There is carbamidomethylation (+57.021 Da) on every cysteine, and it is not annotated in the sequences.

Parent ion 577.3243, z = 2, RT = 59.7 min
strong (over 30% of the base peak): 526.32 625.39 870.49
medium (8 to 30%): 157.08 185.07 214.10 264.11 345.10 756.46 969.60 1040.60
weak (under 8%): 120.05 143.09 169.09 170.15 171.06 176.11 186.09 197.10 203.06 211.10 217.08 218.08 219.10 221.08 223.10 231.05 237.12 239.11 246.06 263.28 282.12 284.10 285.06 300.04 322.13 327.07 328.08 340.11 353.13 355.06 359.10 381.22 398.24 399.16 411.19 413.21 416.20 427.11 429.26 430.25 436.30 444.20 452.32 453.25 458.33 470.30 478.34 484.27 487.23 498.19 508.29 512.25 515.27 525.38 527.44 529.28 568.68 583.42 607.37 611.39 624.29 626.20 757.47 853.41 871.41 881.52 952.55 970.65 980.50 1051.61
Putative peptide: DGQPQVVRVR
Match probability: 90%
Molecular formula: C48H84N18O15 | Share of listed intensity explained: 44% | Backbone bonds with an ion: 5 of 9 | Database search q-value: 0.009 | Neutral mass: 1152.634 Da
Peak annotations:
m/z 157.08: y1-H2O
m/z 284.10: b3-NH3
m/z 381.22: b4-NH3
m/z 398.24: b4
m/z 430.25: y3
m/z 508.29: b5-H2O
m/z 512.25: y4-NH3
m/z 526.32: b5
m/z 527.44: b5 isotope
m/z 529.28: y4
m/z 625.39: b6
m/z 626.20: b6 isotope
m/z 756.46: y6
m/z 757.47: y6 isotope
m/z 853.41: y7

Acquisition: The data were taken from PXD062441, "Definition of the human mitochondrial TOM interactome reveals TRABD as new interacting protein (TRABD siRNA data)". The sample was taken from Homo sapiens. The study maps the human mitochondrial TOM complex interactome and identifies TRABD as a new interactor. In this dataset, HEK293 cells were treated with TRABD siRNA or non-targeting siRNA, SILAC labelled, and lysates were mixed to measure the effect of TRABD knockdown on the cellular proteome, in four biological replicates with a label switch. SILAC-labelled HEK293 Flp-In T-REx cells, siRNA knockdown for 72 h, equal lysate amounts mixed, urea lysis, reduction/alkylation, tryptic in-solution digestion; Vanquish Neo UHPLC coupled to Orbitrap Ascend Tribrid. Conditions of this sample: strain: HEK293 Flp-In T-REx; material: whole cell lysate; medium: SILAC DMEM high glucose with 10% dialyzed FBS; time: 72 h after siRNA transfection; silac mix: TRABD siRNA versus non-targeting siRNA. enzyme=trypsin. Fragmentation was carried out by HCD, with Orbitrap Ascend as the instrument. Expect fragment mass errors of up to 0.5 m/z.